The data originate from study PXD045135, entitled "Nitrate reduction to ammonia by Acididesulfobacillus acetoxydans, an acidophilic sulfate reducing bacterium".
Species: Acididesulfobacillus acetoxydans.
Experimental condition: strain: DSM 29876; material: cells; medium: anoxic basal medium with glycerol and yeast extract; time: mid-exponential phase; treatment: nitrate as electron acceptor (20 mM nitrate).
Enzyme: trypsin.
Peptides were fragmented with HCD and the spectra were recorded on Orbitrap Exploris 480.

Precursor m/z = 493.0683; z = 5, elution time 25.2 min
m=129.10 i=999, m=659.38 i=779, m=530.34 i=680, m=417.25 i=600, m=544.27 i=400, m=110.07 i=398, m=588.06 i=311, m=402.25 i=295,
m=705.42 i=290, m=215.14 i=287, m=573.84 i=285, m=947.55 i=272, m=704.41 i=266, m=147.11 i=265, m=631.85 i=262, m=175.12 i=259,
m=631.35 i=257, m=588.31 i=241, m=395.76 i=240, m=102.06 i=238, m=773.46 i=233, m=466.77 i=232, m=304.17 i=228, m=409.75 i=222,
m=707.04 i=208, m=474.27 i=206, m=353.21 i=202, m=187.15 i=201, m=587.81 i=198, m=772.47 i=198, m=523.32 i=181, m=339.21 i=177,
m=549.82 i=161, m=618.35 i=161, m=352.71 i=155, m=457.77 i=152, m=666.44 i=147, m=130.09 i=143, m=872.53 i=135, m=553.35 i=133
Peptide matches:
1. ITKGEGKEEDLDTLEHLAHVVK: 99%
Mods: none | Elemental formula: C107H177N29O37 | Mass error: +7.7 ppm | Intensity explained: 45% | Cleavages seen: 11 of 21 | Protein match: NADH:ubiquinone reductase (H+-translocating) (DEACI_0615, A0A8S0WF70) | Species: Acididesulfobacillus acetoxydans | Order not shown by the fragments: I1-T2, G4-D10, A18-V21
Peaks accounted for:
147.11  y1+
553.35  y5+
666.44  y6+
402.25  y7++
466.77  y8++
523.32  y9++
573.84  y10++
631.35  y11++
707.04  y19+++
215.14  b2+
544.27  b10++
129.10  y1-H2O+
130.09  y1-NH3+
457.77  y8-H2O++
187.15  a2+
102.06  immonium E
110.07  immonium H
631.85  y11++ M+1
Probable second peptide in the scan: IKHPEVLEILER/3 at m/z 492.63, with y1+ 175.12, y2+ 304.17, y3+ 417.25, y4+ 530.34, y5+ 659.38, b6+ 704.41